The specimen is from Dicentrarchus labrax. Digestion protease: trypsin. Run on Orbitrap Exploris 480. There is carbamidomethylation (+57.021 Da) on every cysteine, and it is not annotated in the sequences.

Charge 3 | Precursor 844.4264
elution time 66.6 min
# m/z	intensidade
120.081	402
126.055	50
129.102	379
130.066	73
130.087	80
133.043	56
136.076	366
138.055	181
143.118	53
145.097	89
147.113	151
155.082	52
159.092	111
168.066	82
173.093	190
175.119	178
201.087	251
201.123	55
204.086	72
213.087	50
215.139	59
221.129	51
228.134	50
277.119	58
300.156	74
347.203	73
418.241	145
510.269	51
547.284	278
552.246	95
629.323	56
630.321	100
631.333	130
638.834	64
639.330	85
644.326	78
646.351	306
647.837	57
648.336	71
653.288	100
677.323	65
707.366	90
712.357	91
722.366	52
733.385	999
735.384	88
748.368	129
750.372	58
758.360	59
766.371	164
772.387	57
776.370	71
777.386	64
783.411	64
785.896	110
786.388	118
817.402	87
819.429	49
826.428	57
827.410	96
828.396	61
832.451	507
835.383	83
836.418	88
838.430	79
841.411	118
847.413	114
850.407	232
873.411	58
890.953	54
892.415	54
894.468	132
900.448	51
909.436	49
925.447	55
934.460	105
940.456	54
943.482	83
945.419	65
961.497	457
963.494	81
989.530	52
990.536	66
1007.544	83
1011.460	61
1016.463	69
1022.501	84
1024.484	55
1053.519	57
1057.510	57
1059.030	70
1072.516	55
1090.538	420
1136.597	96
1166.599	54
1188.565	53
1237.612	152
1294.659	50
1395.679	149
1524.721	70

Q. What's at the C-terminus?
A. The residue is arginine (R).

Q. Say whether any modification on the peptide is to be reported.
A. No, there is none to report.

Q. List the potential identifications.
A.
1) AEVDHTLKLEGTFEEVSVEAATR [very high, 99%]

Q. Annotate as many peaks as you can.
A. 175.119 (y1); 347.203 (y3); 418.241 (y4); 547.284 (y5); 646.351 (y6); 733.385 (y7); 832.451 (y8); 961.497 (y9); 1090.538 (y10); 1237.612 (y11); 1395.679 (y13); 1524.721 (y14); 201.087 (b2); 300.156 (b3); 552.246 (b5); 653.288 (b6); 766.371 (b7); 894.468 (b8); 1007.544 (b9); 1136.597 (b10); 1294.659 (b12); 647.837 (b12(2+)); 785.896 (b14(2+)); 850.407 (b15(2+)); 1057.510 (b19(2+)); 629.323 (y6-NH3); 943.482 (y9-H2O); 1072.516 (y10-H2O); 748.368 (b7-H2O); 989.530 (b9-H2O); 638.834 (b12-H2O(2+)); 639.330 (b12-NH3(2+)); 712.357 (b13-H2O(2+)); 777.386 (b14-NH3(2+)); 841.411 (b15-H2O(2+)); 890.953 (b16-H2O(2+)); 934.460 (b17-H2O(2+)); 173.093 (a2); 838.430 (p-H2O(3+)); 215.139 (internal TL); 277.119 (internal FE); 120.081 (imm(F)); 648.336 (b12(2+) iso1)

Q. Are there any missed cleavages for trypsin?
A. Number missed: 1, directly after K8.

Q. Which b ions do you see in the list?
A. b2, b3, b5, b6, b7, b8, b9, b10, b12, b14, b15 and b19.

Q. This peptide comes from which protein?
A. Vitellogenin domain-containing protein (apobb.1, A0A8C4GX89), residues 3162 to 3184.